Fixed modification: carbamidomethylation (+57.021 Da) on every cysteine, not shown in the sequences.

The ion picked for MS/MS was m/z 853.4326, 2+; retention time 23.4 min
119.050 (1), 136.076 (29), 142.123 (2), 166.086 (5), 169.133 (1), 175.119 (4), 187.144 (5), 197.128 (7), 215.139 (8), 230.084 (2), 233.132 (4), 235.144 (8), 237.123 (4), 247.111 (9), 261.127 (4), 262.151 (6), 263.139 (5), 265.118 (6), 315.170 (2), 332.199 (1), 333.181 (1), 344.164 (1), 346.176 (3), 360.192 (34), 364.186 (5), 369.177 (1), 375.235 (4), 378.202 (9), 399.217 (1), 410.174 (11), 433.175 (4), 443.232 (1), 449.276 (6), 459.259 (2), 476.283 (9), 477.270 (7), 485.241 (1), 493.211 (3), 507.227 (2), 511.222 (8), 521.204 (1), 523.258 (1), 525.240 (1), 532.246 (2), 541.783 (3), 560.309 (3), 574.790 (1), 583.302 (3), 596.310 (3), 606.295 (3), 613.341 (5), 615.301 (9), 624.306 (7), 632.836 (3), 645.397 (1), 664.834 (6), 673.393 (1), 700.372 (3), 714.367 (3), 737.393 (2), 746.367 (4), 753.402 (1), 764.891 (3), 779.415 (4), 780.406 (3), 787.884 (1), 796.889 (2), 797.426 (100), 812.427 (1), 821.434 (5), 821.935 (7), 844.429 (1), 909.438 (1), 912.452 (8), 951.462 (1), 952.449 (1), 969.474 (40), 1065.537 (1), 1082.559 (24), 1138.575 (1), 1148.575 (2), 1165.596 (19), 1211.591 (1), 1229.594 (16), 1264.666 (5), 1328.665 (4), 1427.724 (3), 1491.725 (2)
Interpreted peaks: 175.12 = y1 +R; 262.15 = y2 +S; 375.24 = y3 +L; 476.28 = y4 +T; 613.34 = y5 +H; 700.37 = y6 +S; 797.43 = y7 +P; 399.22 = y7^2; 912.45 = y8 +D; 969.47 = y9 +G; 485.24 = y9^2; 1082.56 = y10 +I; 541.78 = y10^2; 1229.59 = y11 +M[Oxidation]; 615.30 = y11^2; 1328.67 = y12 +V; 664.83 = y12^2; 1491.73 = y13 +Y; 746.37 = y13^2; 796.89 = y14^2 +T; 215.14 = b2 +IT; 378.20 = b3 +Y; 477.27 = b4 +V; 624.31 = b5 +M[Oxidation]; 737.39 = b6 +I; 909.44 = b8 +GD; 596.31 = y5-NH3; 779.42 = y7-H2O; 780.41 = y7-NH3; 951.46 = y9-H2O; 952.45 = y9-NH3; 1065.54 = y10-NH3; 1165.60 = y11-CH4SO; 1211.59 = y11-H2O; 583.30 = y11-CH4SO^2; 1264.67 = y12-CH4SO; 632.84 = y12-CH4SO^2; 1427.72 = y13-CH4SO; 714.37 = y13-CH4SO^2; 764.89 = y14-CH4SO^2; 787.88 = y14-H2O^2; 197.13 = b2-H2O; 360.19 = b3-H2O; 459.26 = b4-H2O; 560.31 = b5-CH4SO; 606.30 = b5-H2O; 673.39 = b6-CH4SO; 187.14 = a2; 449.28 = a4; 821.43 = precursor-CH4SO^2; 844.43 = precursor-H2O^2; 233.13 = internal M[Oxidation]I-CO; 235.14 = internal YV-CO; 237.12 = internal TY-CO; 247.11 = internal VM[Oxidation]; 261.13 = internal M[Oxidation]I; 263.14 = internal YV; 265.12 = internal TY; 346.18 = internal TYV-H2O; 364.19 = internal TYV; 410.17 = internal YVM[Oxidation]; 433.18 = internal M[Oxidation]IGD; 511.22 = internal TYVM[Oxidation]; 523.26 = internal YVM[Oxidation]I; 136.08 = Imm-Y; 821.94 = precursor-CH4SO^2 isotope
Interpretation: ITYVM[Oxidation]IGDPSHTLSR (confidence 0.99)
Calculated monoisotopic mass: 1704.8505 Da; Mass error: +0.1 ppm; Species: Acetivibrio thermocellus; Observed mass: 1704.851 Da; Order not shown by the fragments: none

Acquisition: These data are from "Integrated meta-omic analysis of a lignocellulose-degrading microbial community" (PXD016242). Recorded for this sample: organism: SEM1b microbial consortium (Ruminiclostridium thermocellum, Coprothermobacter proteolyticus, Methanothermobacter thermautotrophicus and others); material: cells from culture; medium: spruce cellulose medium; time: 13 h. Protease: trypsin. The instrument was Q Exactive, and the fragmentation method was HCD.